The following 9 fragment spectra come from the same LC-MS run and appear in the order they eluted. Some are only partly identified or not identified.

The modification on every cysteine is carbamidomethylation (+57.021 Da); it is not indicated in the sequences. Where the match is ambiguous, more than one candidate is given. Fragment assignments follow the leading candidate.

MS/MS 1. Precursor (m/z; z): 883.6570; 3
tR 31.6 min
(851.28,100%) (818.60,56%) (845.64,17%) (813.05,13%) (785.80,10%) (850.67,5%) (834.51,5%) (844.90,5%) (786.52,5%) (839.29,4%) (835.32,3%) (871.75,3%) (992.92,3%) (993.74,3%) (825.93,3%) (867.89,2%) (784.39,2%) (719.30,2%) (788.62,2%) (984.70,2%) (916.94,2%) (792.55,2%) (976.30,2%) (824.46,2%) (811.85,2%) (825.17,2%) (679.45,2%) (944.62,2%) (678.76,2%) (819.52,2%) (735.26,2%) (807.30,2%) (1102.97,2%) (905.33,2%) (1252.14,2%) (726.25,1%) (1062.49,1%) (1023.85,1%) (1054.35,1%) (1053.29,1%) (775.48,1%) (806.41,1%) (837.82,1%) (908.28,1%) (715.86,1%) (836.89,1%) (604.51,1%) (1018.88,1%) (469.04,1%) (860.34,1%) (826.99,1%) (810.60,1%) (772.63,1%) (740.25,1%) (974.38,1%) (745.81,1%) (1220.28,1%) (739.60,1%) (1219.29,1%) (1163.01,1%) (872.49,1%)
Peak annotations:
  719.30 y6+
  834.51 y7+ +D
  976.30 y9+ +AA
  818.60 y14++
  992.92 y17++ +PNH
  788.62 b13-H3PO4++
  916.94 b16-H3PO4++
  851.28 parent-H3PO4+++
  835.32 y7+ M+1
Assignment: S(+79.97)NESS(+79.97)PNHS(+79.97)LHNEAADDSQLEK, 45% or SNES(+79.97)S(+79.97)PNHS(+79.97)LHNEAADDSQLEK, 25% or S(+79.97)NES(+79.97)S(+79.97)PNHSLHNEAADDSQLEK, 10% or S(+79.97)NES(+79.97)SPNHS(+79.97)LHNEAADDSQLEK, 10%
Precursor neutral mass: 2647.949 Da

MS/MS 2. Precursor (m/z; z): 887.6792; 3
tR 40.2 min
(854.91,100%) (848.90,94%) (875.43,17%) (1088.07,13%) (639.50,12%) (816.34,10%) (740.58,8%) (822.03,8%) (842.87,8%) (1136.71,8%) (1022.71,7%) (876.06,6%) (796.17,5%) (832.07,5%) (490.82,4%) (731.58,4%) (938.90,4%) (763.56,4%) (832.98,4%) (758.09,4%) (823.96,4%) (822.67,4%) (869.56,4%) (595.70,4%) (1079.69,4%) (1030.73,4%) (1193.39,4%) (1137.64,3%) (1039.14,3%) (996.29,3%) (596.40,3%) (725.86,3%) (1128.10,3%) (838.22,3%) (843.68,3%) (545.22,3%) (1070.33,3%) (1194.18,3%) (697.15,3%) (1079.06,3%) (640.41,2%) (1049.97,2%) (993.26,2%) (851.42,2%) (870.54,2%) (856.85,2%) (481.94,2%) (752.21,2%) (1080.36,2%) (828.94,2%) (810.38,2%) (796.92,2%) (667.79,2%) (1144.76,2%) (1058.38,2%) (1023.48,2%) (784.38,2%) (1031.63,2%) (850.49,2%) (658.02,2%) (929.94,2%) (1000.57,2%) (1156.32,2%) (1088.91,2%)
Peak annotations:
  545.22 y5+
  639.50 y12++
  740.58 y14++ +SD
  938.90 y17++ +DS(+79.97)D
  854.91 parent-H3PO4+++
Assignment: CLIN(+0.98)S(+79.97)DDS(+79.97)DSDSPLHGQISSHSK selected as M+1, 80%
Precursor neutral mass: 2660.016 Da (M+1 peak)

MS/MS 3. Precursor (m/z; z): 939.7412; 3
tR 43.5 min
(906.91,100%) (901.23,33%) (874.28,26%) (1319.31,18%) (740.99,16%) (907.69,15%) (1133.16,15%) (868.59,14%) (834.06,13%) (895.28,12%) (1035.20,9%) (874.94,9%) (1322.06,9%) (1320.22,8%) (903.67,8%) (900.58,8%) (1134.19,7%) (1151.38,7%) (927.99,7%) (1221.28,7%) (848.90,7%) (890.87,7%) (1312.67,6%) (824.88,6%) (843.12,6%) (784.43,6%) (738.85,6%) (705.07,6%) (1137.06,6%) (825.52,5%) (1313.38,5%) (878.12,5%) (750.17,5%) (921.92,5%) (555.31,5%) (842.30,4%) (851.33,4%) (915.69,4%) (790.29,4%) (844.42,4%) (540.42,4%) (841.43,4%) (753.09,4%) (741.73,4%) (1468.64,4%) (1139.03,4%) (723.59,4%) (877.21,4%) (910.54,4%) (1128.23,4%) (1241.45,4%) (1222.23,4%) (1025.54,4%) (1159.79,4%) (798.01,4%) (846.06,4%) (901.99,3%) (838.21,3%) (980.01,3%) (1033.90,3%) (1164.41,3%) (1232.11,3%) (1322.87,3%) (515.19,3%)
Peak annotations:
  838.21 y6+
  1133.16 y8+ +S(+79.97)Q
  1319.31 y10+ +SV
  540.42 b5+
  1241.45 b11+
  1312.67 b12+ +A
  1033.90 b19++
  1322.06 b23++
  1035.20 y8-H3PO4+
  1221.28 y10-H3PO4+
  740.99 b14-H2O++
  834.06 b16-H2O++
  901.23 y15-H2O++ or y15-NH3++
  906.91 parent-H3PO4+++
  1222.23 y10-H3PO4+ M+1
  1320.22 y10+ M+1
Assignment: LAVKQPTCTELASVSVS(+79.97)QSS(+79.97)S(+79.97)LER, 35% or LAVKQPTCTELASVSVS(+79.97)QS(+79.97)SS(+79.97)LER, 15% or LAVKQPTCTELASVSVS(+79.97)QS(+79.97)S(+79.97)SLER, 15% or LAVKQPTCTELASVSVSQS(+79.97)S(+79.97)S(+79.97)LER, 10%
Precursor neutral mass: 2816.202 Da

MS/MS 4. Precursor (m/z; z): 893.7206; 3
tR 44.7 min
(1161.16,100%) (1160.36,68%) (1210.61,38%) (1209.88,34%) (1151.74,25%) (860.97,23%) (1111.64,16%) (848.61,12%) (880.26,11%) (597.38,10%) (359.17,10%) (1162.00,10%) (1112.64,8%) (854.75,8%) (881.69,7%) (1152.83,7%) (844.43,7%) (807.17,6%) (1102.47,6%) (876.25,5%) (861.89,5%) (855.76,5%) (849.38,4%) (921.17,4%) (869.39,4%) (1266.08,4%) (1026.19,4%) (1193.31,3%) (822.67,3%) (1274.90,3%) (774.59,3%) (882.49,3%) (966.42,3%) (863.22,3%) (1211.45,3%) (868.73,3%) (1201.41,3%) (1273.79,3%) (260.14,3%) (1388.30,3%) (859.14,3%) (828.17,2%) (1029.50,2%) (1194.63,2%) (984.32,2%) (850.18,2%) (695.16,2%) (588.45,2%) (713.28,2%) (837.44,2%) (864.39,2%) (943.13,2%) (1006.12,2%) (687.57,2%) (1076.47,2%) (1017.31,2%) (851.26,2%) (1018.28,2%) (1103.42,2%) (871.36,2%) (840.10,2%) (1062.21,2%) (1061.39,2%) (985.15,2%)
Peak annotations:
  713.28 y6+
  880.26 y7+ +S(+79.97)
  597.38 y10++ +PES
  1026.19 y17++
  1160.36 y20++ +PTA
  1209.88 y21++ +V
  260.14 b2+ +MQ
  359.17 b3+ +V
  1111.64 y20-H3PO4++
  1151.74 y20-H2O++
  860.97 parent-H3PO4+++
Assignment: MQVPTAEEMSSLT(+79.97)PESS(+79.97)PELAKR selected as M+1, 65% or MQVPTAEEMS(+79.97)SLTPESS(+79.97)PELAKR selected as M+1, 10% or MQVPTAEEMSS(+79.97)LTPESS(+79.97)PELAKR selected as M+1, 10% or MQVPTAEEMSSLT(+79.97)PES(+79.97)SPELAKR selected as M+1, 5%
Protein: Serine/threonine-protein kinase BRSK1 (Brsk1, Q5RJI5)
Location: 571-593
Precursor neutral mass: 2678.140 Da (M+1 peak)

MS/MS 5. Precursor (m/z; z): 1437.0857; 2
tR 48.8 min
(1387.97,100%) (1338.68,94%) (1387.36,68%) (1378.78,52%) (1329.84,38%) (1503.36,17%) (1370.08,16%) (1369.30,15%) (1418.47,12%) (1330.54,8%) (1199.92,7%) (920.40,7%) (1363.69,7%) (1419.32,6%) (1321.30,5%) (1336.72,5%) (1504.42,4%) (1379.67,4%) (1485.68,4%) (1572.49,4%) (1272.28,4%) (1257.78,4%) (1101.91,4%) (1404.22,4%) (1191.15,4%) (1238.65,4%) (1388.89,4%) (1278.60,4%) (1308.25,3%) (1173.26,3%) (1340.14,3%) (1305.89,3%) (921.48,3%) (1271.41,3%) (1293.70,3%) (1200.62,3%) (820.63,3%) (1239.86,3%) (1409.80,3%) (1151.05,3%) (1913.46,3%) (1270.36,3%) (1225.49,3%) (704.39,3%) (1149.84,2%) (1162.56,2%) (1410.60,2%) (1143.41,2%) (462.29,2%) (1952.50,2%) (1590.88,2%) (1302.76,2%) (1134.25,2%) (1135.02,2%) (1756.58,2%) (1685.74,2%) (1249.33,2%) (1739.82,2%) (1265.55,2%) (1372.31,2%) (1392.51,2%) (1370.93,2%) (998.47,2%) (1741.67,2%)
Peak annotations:
  462.29 y4+
  704.39 y6+ +EI
  920.40 y8+ +TD
  1369.30 y11+ +S(+79.97)S(+79.97)D
  1913.46 y15+
  1199.92 y20++
  1225.49 b12+
  1503.36 b14+ +YD
  1952.50 b17+ +S(+79.97)S(+79.97)D
  1271.41 y11-H3PO4+
  1151.05 y20-H3PO4++
  1200.62 y21-H3PO4++
  1485.68 b14-H2O+
  1572.49 b15-H3PO4+
  1387.97 parent-H3PO4++
  921.48 y8+ M+1
  1504.42 b14+ M+1
Assignment: LSSSVSLGNNHEYDS(+79.97)S(+79.97)DTDEIIAMK selected as M+1, 80% or LSSSVSLGNNHEYDSS(+79.97)DT(+79.97)DEIIAMK selected as M+1, 10%
Protein: Nucleolar protein 8 (Nol8, Q3UHX0)
Location: 350-374
Precursor neutral mass: 2872.157 Da (M+1 peak)

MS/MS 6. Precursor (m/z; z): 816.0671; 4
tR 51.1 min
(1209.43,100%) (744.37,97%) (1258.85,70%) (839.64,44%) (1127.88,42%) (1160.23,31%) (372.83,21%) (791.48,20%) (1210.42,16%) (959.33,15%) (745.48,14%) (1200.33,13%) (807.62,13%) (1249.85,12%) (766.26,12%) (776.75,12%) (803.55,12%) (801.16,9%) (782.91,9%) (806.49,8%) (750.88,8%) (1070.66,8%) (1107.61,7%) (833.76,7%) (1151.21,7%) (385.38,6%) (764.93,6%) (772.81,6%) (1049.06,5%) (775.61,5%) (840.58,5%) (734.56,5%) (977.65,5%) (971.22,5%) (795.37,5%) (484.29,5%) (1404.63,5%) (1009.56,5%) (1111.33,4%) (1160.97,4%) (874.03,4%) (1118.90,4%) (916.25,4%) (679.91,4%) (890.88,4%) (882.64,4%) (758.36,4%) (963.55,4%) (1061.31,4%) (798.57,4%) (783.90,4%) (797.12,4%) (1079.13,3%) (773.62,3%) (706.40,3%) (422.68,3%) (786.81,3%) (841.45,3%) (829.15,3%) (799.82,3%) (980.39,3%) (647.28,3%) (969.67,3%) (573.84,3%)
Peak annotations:
  385.38 y3+ +PLR
  484.29 y4+ +V
  744.37 y6+ +PY
  372.83 y6++
  807.62 y19+++
  890.88 b16++
  1127.88 b20++
  1209.43 b21++ +Y
  1258.85 b22++ +V
  1079.13 b20-H3PO4++
  1160.23 b21-H3PO4++
  1200.33 b21-H2O++
  1249.85 b22-H2O++
  791.48 parent-H3PO4++++
  745.48 y6+ M+1
Assignment: ADEAT(+79.97)AGGSRS(+79.97)EDEDEDDEDYVPYVPLR selected as M+1, 40% or ADEAT(+79.97)AGGS(+79.97)RSEDEDEDDEDYVPYVPLR selected as M+1, 30% or ADEATAGGS(+79.97)RS(+79.97)EDEDEDDEDYVPYVPLR selected as M+1, 15%
Protein: Probable ATP-dependent RNA helicase DDX41 (Ddx41, Q91VN6)
Location: 13-40
Precursor neutral mass: 3260.239 Da (M+1 peak)

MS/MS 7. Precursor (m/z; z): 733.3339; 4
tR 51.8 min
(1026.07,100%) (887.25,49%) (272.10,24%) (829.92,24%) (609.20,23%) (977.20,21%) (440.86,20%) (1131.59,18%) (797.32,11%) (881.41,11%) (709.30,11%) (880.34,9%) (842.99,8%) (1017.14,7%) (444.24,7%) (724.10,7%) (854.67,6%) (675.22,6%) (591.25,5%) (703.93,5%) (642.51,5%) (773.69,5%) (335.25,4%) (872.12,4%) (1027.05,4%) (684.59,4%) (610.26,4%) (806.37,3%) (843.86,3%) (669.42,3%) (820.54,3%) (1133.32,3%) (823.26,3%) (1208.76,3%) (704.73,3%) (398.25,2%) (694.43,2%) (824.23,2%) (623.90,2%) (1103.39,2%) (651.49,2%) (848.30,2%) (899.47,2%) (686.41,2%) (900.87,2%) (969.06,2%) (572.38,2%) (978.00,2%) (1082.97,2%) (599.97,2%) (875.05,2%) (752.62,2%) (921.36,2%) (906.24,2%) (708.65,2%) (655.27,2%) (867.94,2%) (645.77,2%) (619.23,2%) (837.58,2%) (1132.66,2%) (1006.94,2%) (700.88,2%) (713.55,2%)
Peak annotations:
  272.10 y2+ +PR
  444.24 y4+ +GD
  669.42 y7+ +PGA
  335.25 y7++
  880.34 y10+ +PGG
  440.86 y10++
  1133.32 b9+
  623.90 b10++ +L
  1026.07 b17++
  1131.59 b20++ +PGG
  1208.76 b22++ +PG
  829.92 b23+++ +A
  887.25 b25+++ +GD
  609.20 b5-H2O+
  872.12 b15-H3PO4++
  977.20 b17-H3PO4++
  797.32 b23-H3PO4+++
Assignment: SFS(+79.97)PKS(+79.97)PLELGEKLS(+79.97)PLPGGPGAGDPR, 65% or S(+79.97)FS(+79.97)PKSPLELGEKLS(+79.97)PLPGGPGAGDPR, 15% or S(+79.97)FSPKS(+79.97)PLELGEKLS(+79.97)PLPGGPGAGDPR, 10%
Protein: NGFI-A-binding protein 2 (Nab2, Q61127)
Location: 157-183
Precursor neutral mass: 2929.306 Da

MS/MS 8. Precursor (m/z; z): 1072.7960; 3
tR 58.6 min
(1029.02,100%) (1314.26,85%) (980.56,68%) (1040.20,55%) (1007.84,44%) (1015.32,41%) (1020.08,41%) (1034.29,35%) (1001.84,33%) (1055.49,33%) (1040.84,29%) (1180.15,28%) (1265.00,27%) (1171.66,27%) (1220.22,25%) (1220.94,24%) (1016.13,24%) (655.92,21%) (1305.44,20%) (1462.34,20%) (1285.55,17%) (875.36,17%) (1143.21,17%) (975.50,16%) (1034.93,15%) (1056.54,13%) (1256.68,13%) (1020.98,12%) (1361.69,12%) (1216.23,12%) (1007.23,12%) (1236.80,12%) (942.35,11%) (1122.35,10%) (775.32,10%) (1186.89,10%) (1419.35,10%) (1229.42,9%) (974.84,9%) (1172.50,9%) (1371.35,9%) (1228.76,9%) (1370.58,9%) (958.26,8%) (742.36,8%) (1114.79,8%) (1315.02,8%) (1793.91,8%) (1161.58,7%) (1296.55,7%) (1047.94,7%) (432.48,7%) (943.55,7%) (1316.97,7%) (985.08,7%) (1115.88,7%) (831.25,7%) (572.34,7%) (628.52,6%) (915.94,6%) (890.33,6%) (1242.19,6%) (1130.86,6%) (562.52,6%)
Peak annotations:
  775.32 y6+
  942.35 y7+ +S(+79.97)
  655.92 y10++ +PRD
  980.56 y15++
  1029.02 y16++ +P
  1114.79 y18++ +TA
  1171.66 y19++ +L
  1229.42 y20++ +D
  1285.55 y21++ +I
  1314.26 y22++ +G
  1370.58 y23++ +L
  875.36 b8+
  1020.08 y16-H2O++
  1015.32 y17-H3PO4++
  1055.49 y17-H2O++
  1180.15 y20-H3PO4++
  1220.22 y20-H2O++
  1236.80 y21-H3PO4++
  1265.00 y22-H3PO4++
  1361.69 y23-H2O++
  572.34 b5-H2O+
  742.36 b7-H2O+
  1040.20 parent-H3PO4+++
Assignment: LYSLLGIDLTAPS(+79.97)NNSS(+79.97)PRDS(+79.97)PCKENK, 45% or LYSLLGIDLTAPSNNS(+79.97)S(+79.97)PRDS(+79.97)PCKENK, 40% or LYSLLGIDLTAPS(+79.97)NNS(+79.97)SPRDS(+79.97)PCKENK, 10%
Protein: Protein strawberry notch homolog 1 (Sbno1, Q689Z5)
Location: 675-701
Precursor neutral mass: 3215.366 Da

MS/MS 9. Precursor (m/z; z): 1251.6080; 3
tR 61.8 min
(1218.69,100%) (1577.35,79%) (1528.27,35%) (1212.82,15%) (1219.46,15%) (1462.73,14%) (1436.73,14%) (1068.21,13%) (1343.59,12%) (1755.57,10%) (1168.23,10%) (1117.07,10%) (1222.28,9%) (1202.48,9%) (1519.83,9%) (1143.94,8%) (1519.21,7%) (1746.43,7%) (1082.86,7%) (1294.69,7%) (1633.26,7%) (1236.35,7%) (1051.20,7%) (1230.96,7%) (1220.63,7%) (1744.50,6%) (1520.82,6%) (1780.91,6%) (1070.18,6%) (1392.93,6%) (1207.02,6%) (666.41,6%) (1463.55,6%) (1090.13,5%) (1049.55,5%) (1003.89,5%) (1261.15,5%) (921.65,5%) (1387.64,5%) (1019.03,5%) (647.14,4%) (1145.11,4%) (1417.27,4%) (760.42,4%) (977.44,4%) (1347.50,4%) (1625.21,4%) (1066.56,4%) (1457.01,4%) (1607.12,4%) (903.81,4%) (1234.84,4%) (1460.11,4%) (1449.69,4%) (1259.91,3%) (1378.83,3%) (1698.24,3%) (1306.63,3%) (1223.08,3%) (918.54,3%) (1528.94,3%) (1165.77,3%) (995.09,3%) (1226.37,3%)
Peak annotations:
  1462.73 y12+
  1519.83 y13+ +G
  760.42 y13++
  1222.28 y21++
  1343.59 y23++ +SR
  1577.35 y28++
  1066.56 b10+
  903.81 b17++
  1117.07 b20++ +S(+79.97)FL
  1294.69 y23-H3PO4++
  1068.21 b20-H3PO4++
  1436.73 y25++ or b27-H3PO4++
  1528.27 y28-H3PO4++ or y27++
  1218.69 parent-H3PO4+++
  1463.55 y12+ M+1
  1520.82 y13+ M+1
Assignment: IQDEIPALSVSRPQTGLS(+79.97)FLGPEPEDLEDLYSR selected as M+1, 40% or IQDEIPALSVS(+79.97)RPQTGLSFLGPEPEDLEDLYSR selected as M+1, 30% or IQDEIPALSVSRPQT(+79.97)GLSFLGPEPEDLEDLYSR selected as M+1, 15%
Protein: 26S proteasome regulatory subunit 6B (Psmc4, P54775)
Location: 11-43
Precursor neutral mass: 3751.802 Da (M+1 peak)

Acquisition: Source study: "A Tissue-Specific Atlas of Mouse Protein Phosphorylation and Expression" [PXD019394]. Origin (species): Mus musculus. Experimental condition: run type: fraction series; material: testis; extract: phosphopeptides, SCX-IMAC enrichment; fraction: 5. The digest was prepared with trypsin. Fragment spectra were generated by CID and measured on LTQ Orbitrap. MS2 resolution: low (0.5 m/z tolerance).